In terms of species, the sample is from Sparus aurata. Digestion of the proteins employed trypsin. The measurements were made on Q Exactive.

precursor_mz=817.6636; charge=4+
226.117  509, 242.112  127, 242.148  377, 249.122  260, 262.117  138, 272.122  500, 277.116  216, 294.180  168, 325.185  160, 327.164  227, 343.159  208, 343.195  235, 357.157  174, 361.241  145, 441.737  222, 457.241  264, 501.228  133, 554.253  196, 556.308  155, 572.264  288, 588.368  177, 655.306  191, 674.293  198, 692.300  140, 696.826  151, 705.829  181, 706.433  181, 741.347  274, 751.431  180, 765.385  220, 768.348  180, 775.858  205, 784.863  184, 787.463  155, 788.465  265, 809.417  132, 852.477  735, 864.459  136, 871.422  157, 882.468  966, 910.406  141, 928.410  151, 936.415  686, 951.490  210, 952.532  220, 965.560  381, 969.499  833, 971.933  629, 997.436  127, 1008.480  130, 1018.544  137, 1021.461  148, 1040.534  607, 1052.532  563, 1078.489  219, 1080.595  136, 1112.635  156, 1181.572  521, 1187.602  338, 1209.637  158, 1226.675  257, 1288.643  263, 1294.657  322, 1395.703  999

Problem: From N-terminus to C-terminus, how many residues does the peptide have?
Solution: Residue count: 29.

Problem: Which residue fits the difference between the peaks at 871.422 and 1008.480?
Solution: Difference 137.058, in line with histidine (H) (residue mass 137.059).

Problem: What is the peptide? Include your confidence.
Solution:
1. SRQELEQHSVDTASTSDAVNFITYVQTLK - 0.90

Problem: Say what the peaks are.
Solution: y7 852.477, b17 2+ 936.415, b18 2+ 971.933, y8 965.560, b13 2+ 741.347, y10 1226.675, int. QTL 343.195, b20 2+ 1078.489, b14-H2O 2+ 775.858, b11 2+ 655.306, b14 2+ 784.863, b12 2+ 705.829, y6 751.431, b21 3+ 768.348, y5 588.368, int. QTL-H2O 325.185, y10-NH3 1209.637, b7 871.422, y9 1112.635, b12-H2O 2+ 696.826, b19 2+ 1021.461, y3 361.241, b8 1008.480

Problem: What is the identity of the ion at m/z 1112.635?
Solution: m/z 1112.635 is labelled y9, which refers to the last 9 residues (FITYVQTLK), charge 1+.

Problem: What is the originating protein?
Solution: Cytoplasmic dynein 1 heavy chain 1 (DYNC1H1, A0A671V6I0), residues 1147 to 1175.